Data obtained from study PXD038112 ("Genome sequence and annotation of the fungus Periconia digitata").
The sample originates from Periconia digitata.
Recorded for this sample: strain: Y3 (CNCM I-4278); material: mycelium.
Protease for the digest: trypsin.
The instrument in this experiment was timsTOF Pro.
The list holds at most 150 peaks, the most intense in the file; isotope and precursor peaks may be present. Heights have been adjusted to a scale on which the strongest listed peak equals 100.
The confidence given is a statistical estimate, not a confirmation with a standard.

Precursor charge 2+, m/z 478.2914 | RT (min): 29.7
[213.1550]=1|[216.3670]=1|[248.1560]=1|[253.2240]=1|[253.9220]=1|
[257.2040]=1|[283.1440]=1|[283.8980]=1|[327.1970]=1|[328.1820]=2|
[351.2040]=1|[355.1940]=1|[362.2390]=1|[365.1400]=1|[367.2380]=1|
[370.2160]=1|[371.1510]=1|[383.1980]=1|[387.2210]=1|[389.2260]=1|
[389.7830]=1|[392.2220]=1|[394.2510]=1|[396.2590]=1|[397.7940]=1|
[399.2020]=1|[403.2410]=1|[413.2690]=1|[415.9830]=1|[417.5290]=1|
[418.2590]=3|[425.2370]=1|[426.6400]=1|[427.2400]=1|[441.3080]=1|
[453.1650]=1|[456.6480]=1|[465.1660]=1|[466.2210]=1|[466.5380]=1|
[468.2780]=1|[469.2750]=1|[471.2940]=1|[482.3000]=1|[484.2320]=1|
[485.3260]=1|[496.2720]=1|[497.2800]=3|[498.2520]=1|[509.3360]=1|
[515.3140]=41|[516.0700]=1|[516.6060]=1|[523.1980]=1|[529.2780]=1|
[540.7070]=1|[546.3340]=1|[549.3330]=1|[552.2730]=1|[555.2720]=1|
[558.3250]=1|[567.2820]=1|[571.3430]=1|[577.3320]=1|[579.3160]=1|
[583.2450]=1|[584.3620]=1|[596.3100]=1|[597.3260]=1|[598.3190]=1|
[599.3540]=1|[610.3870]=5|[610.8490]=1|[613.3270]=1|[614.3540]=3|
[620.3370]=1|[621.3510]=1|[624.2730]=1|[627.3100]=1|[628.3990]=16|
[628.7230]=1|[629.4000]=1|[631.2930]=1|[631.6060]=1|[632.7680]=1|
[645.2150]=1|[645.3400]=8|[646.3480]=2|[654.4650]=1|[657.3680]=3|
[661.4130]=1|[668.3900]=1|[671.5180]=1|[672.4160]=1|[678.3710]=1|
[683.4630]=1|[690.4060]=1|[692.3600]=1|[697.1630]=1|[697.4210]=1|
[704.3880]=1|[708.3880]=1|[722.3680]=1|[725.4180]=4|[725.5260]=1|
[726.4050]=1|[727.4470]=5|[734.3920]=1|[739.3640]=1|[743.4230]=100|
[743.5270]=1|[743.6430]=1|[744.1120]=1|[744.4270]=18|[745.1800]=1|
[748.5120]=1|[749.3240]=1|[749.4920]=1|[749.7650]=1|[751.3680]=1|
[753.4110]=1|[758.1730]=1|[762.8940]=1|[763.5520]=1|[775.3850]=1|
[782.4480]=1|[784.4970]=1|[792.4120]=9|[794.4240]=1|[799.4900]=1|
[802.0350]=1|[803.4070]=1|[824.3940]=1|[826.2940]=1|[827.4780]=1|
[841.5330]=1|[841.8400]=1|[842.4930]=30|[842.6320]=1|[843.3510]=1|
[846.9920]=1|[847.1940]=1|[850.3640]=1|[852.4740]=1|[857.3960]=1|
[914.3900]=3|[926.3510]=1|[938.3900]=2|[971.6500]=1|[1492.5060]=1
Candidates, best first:
1. LVDLPGLTK 99%
Molecular formula: C44H78N10O13 | Monoisotopic mass: 954.5750 Da | Intensity explained: 64% | Cleavages seen: 6 of 8 | Termini: one end was not made by the enzyme
Peak annotations: 213.16 [b2]; 248.16 [y2]; 328.18 [b3]; 418.26 [y4]; 425.24 [int. VDLP]; 515.31 [y5]; 577.33 [b6-H2O]; 610.39 [y6-H2O]; 628.40 [y6]; 629.40 [y6 isotope]; 690.41 [b7-H2O]; 725.42 [y7-H2O]; 726.41 [y7-NH3]; 743.42 [y7]; 842.49 [y8]